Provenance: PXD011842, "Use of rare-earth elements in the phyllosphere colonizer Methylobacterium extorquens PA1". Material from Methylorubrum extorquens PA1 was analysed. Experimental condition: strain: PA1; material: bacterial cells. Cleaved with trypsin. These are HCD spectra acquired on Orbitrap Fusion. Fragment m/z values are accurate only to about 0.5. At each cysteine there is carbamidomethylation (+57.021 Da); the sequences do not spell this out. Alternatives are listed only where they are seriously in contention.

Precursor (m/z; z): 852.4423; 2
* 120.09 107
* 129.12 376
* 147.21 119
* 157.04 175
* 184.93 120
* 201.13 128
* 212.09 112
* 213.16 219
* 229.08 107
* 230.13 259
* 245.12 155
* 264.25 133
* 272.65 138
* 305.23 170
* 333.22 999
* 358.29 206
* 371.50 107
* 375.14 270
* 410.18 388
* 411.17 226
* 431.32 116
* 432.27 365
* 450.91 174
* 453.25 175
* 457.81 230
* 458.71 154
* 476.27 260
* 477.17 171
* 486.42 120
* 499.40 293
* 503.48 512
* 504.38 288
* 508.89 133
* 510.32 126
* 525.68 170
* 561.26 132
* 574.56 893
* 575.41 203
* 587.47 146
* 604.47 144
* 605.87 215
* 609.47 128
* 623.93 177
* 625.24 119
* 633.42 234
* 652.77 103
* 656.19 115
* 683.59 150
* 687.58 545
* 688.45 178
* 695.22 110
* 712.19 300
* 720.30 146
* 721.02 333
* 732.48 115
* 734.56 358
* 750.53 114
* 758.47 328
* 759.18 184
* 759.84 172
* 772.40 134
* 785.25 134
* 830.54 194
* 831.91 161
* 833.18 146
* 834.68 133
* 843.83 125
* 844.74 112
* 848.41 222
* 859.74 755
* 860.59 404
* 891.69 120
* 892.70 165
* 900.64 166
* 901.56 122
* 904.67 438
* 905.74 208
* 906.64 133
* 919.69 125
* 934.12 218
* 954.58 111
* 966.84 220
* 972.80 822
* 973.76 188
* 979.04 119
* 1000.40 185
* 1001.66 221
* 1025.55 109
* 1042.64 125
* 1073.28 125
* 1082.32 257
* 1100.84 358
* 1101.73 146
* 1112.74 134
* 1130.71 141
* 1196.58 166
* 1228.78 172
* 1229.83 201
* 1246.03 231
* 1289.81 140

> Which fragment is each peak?
| m/z | ion |
|---|---|
| 333.22 | y3 |
| 432.27 | y4 |
| 503.48 | y5 |
| 574.56 | y6 |
| 687.58 | y7 |
| 758.47 | y8 |
| 859.74 | y9 |
| 972.80 | y10 |
| 1100.84 | y11 |
| 1228.78 | y12 |
| 375.14 | b3 |
| 476.27 | b4 |
| 604.47 | b5 |
| 732.48 | b6 |
| 1130.71 | b10 |
| 486.42 | y5-NH3 |
| 358.29 | b3-NH3 |
| 587.47 | b5-NH3 |
| 1112.74 | b10-H2O |
| 843.83 | precursor-H2O^2+ |
| 575.41 | y6 isotope |
| 688.45 | y7 isotope |
| 860.59 | y9 isotope |
| 973.76 | y10 isotope |
| 1101.73 | y11 isotope |

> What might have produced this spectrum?
MDQTQQLTALAAVSAR
Assignment confidence: 0.99

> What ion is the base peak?
For m/z 333.22, the assignment is y3: the last 3 residues (SAR), charge 1+.